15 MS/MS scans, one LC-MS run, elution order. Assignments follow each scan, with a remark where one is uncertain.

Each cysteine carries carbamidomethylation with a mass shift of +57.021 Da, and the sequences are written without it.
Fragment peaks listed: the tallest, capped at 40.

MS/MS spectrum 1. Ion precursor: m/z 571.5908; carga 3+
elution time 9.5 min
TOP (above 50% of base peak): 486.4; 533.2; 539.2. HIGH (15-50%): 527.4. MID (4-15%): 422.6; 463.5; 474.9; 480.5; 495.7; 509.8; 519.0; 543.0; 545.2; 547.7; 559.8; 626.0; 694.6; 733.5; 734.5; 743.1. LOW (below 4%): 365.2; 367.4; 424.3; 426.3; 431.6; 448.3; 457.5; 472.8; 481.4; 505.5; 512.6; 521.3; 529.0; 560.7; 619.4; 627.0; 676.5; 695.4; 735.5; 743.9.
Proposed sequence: AS[Phospho]SHSSQSQGGGSVTKK (toss-up, 45%) or ASS[Phospho]HSSQSQGGGSVTKK (long shot, 35%) or ASSHS[Phospho]SQSQGGGSVTKK (long shot, 5%) or ASSHSS[Phospho]QSQGGGSVTKK (long shot, 5%)
The site of the modification is ambiguous.
Matched peaks for the leading candidate: y6 at 619.4 | y7 at 676.5 | y8 at 733.5 | y8²⁺ at 367.4 | y10²⁺ at 474.9 | y13²⁺ at 626.0 | y14²⁺ at 694.6 | b11²⁺ at 547.7 | b4-H3PO4 at 365.2 | b12-H3PO4²⁺ at 527.4 | y14³⁺ or b4 at 463.5 | parent-H3PO4³⁺ at 539.2 | y8 13C at 734.5

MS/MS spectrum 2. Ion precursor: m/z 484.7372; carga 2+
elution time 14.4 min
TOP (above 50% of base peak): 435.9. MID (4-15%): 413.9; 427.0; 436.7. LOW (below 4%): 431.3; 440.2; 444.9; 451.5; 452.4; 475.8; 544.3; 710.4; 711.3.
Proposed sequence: RTS[Phospho]LAGAGR (likely, 75%) or RT[Phospho]SLAGAGR (long shot, 10%)
The site of the modification is ambiguous.
Matched peaks for the leading candidate: y6 at 544.3 | b4-H3PO4 at 440.2 | parent-H3PO4²⁺ at 435.9 | parent-H2O²⁺ at 475.8

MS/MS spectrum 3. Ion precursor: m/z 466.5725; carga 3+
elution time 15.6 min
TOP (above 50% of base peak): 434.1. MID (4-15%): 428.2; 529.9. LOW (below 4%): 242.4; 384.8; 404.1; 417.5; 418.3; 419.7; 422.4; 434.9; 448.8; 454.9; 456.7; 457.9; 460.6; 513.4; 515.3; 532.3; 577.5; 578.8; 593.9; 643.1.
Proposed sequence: LKSKES[Phospho]LQEAGK (toss-up, 55%) or LKS[Phospho]KESLQEAGK (toss-up, 45%)
The site of the modification is ambiguous.
Matched peaks for the leading candidate: y10-H3PO4²⁺ at 529.9 | b7-H3PO4²⁺ at 384.8 | b8-H3PO4²⁺ at 448.8 | parent-H3PO4³⁺ at 434.1

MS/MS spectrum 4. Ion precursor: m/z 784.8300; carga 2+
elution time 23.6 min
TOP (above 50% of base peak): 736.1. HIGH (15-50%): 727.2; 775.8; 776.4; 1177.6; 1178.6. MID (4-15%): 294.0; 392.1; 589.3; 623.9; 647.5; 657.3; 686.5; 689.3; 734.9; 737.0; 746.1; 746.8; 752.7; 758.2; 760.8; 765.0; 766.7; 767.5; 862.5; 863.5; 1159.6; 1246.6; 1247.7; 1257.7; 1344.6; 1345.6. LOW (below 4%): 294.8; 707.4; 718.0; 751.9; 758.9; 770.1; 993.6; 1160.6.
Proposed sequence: SHS[Phospho]PSMSQSGSQLR (very likely, 85%)
Theoretical neutral mass: 1567.6450 Da; Share of listed intensity explained: 67%; Order taken from the database: S1-H2, P4-S5, S7-Q8, S9-R14
Matched peaks: y6 at 647.5 | y8 at 862.5 | y9 at 993.6 | y11 at 1177.6 | y11²⁺ at 589.3 | y12 at 1344.6 | b3 at 392.1 | y11-H2O at 1159.6 | y12-H3PO4 at 1246.6 | y12-H3PO4²⁺ at 623.9 | b3-H3PO4 at 294.0 | parent-H3PO4²⁺ at 736.1 | parent-H2O²⁺ at 775.8 | y8 13C at 863.5 | y11 13C at 1178.6 | y12-H3PO4 13C at 1247.7 | y12 13C at 1345.6

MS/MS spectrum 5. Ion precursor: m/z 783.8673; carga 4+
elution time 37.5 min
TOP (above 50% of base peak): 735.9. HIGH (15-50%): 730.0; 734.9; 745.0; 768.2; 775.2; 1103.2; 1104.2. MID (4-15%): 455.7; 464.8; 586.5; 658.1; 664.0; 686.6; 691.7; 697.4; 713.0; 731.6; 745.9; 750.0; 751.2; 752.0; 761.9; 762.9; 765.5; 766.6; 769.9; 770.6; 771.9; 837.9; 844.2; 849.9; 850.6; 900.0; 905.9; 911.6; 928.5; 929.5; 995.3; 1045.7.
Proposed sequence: NLVS[Phospho]HTHSSTSTKDLQTATDPSGTPAPSSK (long shot, 10%) or NLVSHTHS[Phospho]STSTKDLQTATDPSGTPAPSSK (long shot, 10%) or NLVSHTHSSTSTKDLQT[Phospho]ATDPSGTPAPSSK (long shot, 10%) or NLVSHTHSS[Phospho]TSTKDLQTATDPSGTPAPSSK (long shot, 5%)
The site of the modification is ambiguous.
Matched peaks for the leading candidate: y6 at 586.5 | y10 at 928.5 | y10²⁺ at 464.8 | b20²⁺ at 1103.2 | b20³⁺ at 735.9 | b21³⁺ at 768.2 | y20²⁺ or b18²⁺ at 995.3 | y21²⁺ or b19²⁺ at 1045.7 | y10 13C at 929.5

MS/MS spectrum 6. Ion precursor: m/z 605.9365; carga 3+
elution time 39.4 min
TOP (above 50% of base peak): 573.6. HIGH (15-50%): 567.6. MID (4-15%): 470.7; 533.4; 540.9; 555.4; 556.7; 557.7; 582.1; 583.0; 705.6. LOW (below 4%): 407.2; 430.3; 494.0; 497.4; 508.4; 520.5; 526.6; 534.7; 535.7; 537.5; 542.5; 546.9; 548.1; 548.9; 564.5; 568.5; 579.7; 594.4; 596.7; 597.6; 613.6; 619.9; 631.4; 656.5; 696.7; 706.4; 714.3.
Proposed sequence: [Gln->pyro-Glu]-QQS[Phospho]PSPIRHS[Phospho]PSPVR (toss-up, 45%) or [Gln->pyro-Glu]-QQS[Phospho]PS[Phospho]PIRHSPSPVR (long shot, 30%) or [Gln->pyro-Glu]-QQSPS[Phospho]PIRHS[Phospho]PSPVR (long shot, 15%) or [Gln->pyro-Glu]-QQS[Phospho]PSPIRHSPS[Phospho]PVR (long shot, 5%)
The site of the modification is ambiguous.
Matched peaks for the leading candidate: y5 at 555.4 | y8²⁺ at 508.4 | y12²⁺ at 705.6 | b10-H3PO4²⁺ at 582.1 | parent-H3PO4³⁺ at 573.6

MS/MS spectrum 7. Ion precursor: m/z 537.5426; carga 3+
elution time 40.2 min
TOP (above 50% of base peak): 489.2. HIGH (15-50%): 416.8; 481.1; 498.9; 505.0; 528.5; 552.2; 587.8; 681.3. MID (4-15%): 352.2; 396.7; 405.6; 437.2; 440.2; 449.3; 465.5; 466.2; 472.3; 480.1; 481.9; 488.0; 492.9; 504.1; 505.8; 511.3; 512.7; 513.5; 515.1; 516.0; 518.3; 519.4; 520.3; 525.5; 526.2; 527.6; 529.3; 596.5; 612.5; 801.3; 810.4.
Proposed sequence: RFS[Phospho]SGGEEEDFDR (toss-up, 55%) or RFSS[Phospho]GGEEEDFDR (toss-up, 45%)
The site of the modification is ambiguous.
Matched peaks for the leading candidate: y3 at 437.2 | y4 at 552.2 | y5 at 681.3 | y6 at 810.4 | y6²⁺ at 405.6 | y8²⁺ at 498.9 | y9²⁺ at 527.6 | b7 at 801.3 | b10²⁺ at 587.8 | b7-H3PO4²⁺ at 352.2 | b8-H3PO4²⁺ at 416.8 | b9-H3PO4²⁺ at 481.1 | b11-H3PO4²⁺ at 612.5 | parent-H3PO4³⁺ at 505.0

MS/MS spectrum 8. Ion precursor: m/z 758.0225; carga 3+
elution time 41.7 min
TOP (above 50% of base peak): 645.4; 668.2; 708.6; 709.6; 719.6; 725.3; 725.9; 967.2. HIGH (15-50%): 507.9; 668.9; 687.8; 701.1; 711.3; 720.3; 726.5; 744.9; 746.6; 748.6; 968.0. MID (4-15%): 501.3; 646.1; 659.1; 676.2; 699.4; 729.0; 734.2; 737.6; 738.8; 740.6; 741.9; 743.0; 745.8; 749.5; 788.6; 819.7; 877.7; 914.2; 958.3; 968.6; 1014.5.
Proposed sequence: ATS[Phospho]PPHLDGTSNPESTVPEKK (likely, 80%) or AT[Phospho]SPPHLDGTSNPESTVPEKK (long shot, 10%)
The site of the modification is ambiguous.
Matched peaks for the leading candidate: y4 at 501.3 | y7 at 788.6 | y9 at 1014.5 | y9²⁺ at 507.9 | y12²⁺ at 659.1 | y13²⁺ at 687.8 | y14²⁺ at 744.9 | y18²⁺ at 967.2 | y18³⁺ at 645.4 | b15-H3PO4²⁺ at 737.6 | parent-H3PO4³⁺ at 725.3

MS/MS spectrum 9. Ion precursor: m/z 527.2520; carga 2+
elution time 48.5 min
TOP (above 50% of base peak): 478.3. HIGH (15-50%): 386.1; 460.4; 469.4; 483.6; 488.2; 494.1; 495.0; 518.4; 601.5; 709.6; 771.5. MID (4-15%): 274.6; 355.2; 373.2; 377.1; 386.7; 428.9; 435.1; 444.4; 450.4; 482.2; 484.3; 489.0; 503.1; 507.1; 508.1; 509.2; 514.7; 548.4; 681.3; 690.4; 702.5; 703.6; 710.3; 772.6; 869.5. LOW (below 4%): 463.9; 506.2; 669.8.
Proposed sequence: SPS[Phospho]TIDVVR (very likely, 90%) or SPST[Phospho]IDVVR (long shot, 5%)
The site of the modification is ambiguous.
Theoretical neutral mass: 1052.4903 Da; Share of listed intensity explained: 47%; Order taken from the database: S1-P2, V7-R9
Matched peaks for the leading candidate: y3 at 373.2 | y4 at 488.2 | y5 at 601.5 | y6 at 702.5 | y7 at 869.5 | b6 at 681.3 | y7-H3PO4 at 771.5 | b4-H3PO4 at 355.2 | b5-H2O at 548.4 | parent-H3PO4²⁺ at 478.3 | parent-H2O²⁺ at 518.4 | y6 13C at 703.6 | y7-H3PO4 13C at 772.6

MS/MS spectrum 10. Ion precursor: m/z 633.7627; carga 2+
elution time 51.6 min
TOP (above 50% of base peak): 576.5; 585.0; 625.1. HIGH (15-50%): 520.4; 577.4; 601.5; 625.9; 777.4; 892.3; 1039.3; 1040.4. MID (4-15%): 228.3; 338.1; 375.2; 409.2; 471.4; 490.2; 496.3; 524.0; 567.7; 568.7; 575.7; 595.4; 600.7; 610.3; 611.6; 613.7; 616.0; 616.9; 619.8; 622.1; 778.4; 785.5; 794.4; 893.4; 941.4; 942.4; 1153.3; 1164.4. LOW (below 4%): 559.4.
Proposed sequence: INFDS[Phospho]NSAYR (near certain, 98%)
Theoretical neutral mass: 1265.5078 Da; Share of listed intensity explained: 64%; Order taken from the database: Y9-R10
Matched peaks: y2 at 338.1 | y3 at 409.2 | y4 at 496.3 | y5 at 610.3 | y6 at 777.4 | y7 at 892.3 | y8 at 1039.3 | y8²⁺ at 520.4 | y9 at 1153.3 | b2 at 228.3 | b3 at 375.2 | b4 at 490.2 | y7-H3PO4 at 794.4 | y8-H3PO4 at 941.4 | y8-H3PO4²⁺ at 471.4 | b5-H3PO4 at 559.4 | parent-H3PO4²⁺ at 585.0 | parent-H2O²⁺ at 625.1 | y6 13C at 778.4 | y7 13C at 893.4 | y8-H3PO4 13C at 942.4 | y8 13C at 1040.4

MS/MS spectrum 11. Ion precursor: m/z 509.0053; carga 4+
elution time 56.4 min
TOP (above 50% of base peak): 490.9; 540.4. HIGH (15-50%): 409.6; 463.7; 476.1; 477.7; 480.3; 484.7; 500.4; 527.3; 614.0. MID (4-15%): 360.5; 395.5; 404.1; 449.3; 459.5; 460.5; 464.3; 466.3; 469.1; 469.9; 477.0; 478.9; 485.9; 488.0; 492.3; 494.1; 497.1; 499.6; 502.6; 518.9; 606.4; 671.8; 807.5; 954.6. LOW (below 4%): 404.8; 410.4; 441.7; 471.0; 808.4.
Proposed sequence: LHVVENDFVGRQS[Phospho]PVTR (very likely, 85%) or LHVVENDFVGRQSPVT[Phospho]R (long shot, 5%)
The site of the modification is ambiguous.
Theoretical neutral mass: 2031.9891 Da; Share of listed intensity explained: 63%; Order taken from the database: L1-V4, E5-D7, G10-R17
Matched peaks for the leading candidate: y8²⁺ at 490.9 | y9²⁺ at 540.4 | y10²⁺ at 614.0 | y10³⁺ at 409.6 | b4 at 449.3 | b7 at 807.5 | b8 at 954.6 | b8²⁺ at 477.7 | b9²⁺ at 527.3 | b7²⁺ or y10-NH3³⁺ at 404.1 | parent-H3PO4⁴⁺ at 484.7 | b7 13C at 808.4

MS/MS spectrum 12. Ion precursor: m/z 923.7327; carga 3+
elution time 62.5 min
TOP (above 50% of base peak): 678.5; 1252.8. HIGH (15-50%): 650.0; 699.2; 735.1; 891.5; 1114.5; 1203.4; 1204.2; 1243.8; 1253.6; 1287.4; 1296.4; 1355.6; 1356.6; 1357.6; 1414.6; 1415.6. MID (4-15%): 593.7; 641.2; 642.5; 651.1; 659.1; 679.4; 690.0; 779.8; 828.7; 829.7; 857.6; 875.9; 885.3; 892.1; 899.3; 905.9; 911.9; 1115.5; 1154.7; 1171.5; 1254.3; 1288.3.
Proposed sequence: SRTLS[Phospho]QSSESGTLPSGPPGHTMEVSC (long shot, 20%) or SRTLSQS[Phospho]SESGTLPSGPPGHTMEVSC (long shot, 20%) or SRTLSQSS[Phospho]ESGTLPSGPPGHTMEVSC (long shot, 15%) or S[Phospho]RTLSQSSESGTLPSGPPGHTMEVSC (long shot, 15%)
The site of the modification is ambiguous.
Matched peaks for the leading candidate: y10 at 1114.5 | y11 at 1171.5 | y13 at 1355.6 | y13²⁺ at 678.5 | y14²⁺ at 735.1 | y17²⁺ at 857.6 | b13 at 1414.6 | b16²⁺ at 828.7 | b23²⁺ at 1203.4 | b24²⁺ at 1252.8 | b25²⁺ at 1296.4 | b13-H3PO4²⁺ at 659.1 | b24-H2O²⁺ at 1243.8 | parent-H3PO4³⁺ at 891.5 | y10 13C at 1115.5 | y13 13C at 1356.6 | b13 13C at 1415.6

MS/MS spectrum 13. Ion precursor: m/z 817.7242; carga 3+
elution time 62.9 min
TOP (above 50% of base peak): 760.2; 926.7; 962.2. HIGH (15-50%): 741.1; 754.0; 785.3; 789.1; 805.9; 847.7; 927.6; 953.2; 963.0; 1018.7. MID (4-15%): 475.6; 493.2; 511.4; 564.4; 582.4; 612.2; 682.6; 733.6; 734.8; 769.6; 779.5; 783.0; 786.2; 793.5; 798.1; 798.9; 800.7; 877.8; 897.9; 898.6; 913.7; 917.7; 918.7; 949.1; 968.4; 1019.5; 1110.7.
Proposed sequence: SSGPSLAGTVESRPQT[Phospho]PLSEASGR (toss-up, 55%) or SSGPSLAGTVES[Phospho]RPQTPLSEASGR (long shot, 15%) or SSGPSLAGTVESRPQTPLS[Phospho]EASGR (long shot, 10%) or SSGPSLAGTVESRPQTPLSEAS[Phospho]GR (long shot, 5%)
The site of the modification is ambiguous.
Matched peaks for the leading candidate: y13²⁺ at 733.6 | y14²⁺ at 798.1 | y15²⁺ at 847.7 | y16²⁺ at 897.9 | y17²⁺ at 926.7 | y18²⁺ at 962.2 | y19²⁺ at 1018.7 | y21³⁺ at 741.1 | y22³⁺ at 760.2 | b6-H2O at 511.4 | b7-H2O at 582.4 | b11-H2O at 968.4 | b16-H3PO4²⁺ at 769.6 | y23³⁺ or y14-H2O²⁺ at 789.1 | b22²⁺ or y21²⁺ at 1110.7 | parent-H3PO4³⁺ at 785.3

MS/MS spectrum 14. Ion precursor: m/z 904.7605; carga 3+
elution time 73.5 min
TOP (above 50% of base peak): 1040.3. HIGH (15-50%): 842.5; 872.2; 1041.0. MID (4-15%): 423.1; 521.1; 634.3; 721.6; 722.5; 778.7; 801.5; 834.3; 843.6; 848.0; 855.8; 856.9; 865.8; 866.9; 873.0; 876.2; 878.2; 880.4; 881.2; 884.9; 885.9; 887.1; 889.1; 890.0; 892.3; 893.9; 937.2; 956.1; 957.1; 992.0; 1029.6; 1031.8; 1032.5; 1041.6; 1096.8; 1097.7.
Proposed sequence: [Gln->pyro-Glu]-QNS[Phospho]QLPAQVQNGPSQEELEIQRR (very likely, 90%)
Theoretical neutral mass: 2711.2664 Da; Share of listed intensity explained: 52%; Order taken from the database: Q1-Q4, P6-A7, G12-R23
Matched peaks: y12²⁺ at 721.6 | y13²⁺ at 778.7 | y14²⁺ at 842.5 | y15²⁺ at 892.3 | y16²⁺ at 956.1 | y18²⁺ at 1040.3 | y19²⁺ at 1096.8 | b4 at 521.1 | b5 at 634.3 | b9 at 1029.6 | b4-H3PO4 at 423.1 | parent-H3PO4³⁺ at 872.2

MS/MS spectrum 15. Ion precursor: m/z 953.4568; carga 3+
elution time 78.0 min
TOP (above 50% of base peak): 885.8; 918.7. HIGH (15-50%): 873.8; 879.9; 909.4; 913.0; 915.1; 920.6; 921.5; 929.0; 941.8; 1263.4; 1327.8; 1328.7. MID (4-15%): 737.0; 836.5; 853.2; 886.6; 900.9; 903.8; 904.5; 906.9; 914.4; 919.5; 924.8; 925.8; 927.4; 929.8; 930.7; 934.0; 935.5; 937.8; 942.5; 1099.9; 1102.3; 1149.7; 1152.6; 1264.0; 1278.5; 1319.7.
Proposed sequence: LQSLLTSQENSSTTS[Phospho]PARNSLTQEVS (toss-up, 50%) or LQSLLTSQENSSTT[Phospho]SPARNSLTQEVS (long shot, 10%) or LQSLLTSQENSSTTSPARNS[Phospho]LTQEVS (long shot, 10%)
The site of the modification is ambiguous.
Matched peaks for the leading candidate: y20²⁺ at 1102.3 | y21²⁺ at 1152.6 | b23²⁺ at 1263.4 | b24²⁺ at 1327.8 | b17-H2O²⁺ at 904.5 | b18-H3PO4²⁺ at 942.5 | b24-H3PO4²⁺ at 1278.5 | y14-H3PO4²⁺ or b14-H2O²⁺ at 737.0

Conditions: The biological source of the sample is Mus musculus. The study asks how aging changes the heart proteome and phosphoproteome in mice, and whether the mitochondria-targeted peptide elamipretide (SS-31) reverses these changes. Hearts from young mice, old mice, and old mice treated with elamipretide for 8 weeks were analysed by label-free shotgun proteomics. Sample details: material: heart; extract: phosphopeptide enrichment (Fe-IMAC); method: LTQ Orbitrap Velos, CID ion trap MS/MS. The sample was digested using trypsin. Frag. method: CID. Expect fragment mass errors of up to 0.5 m/z.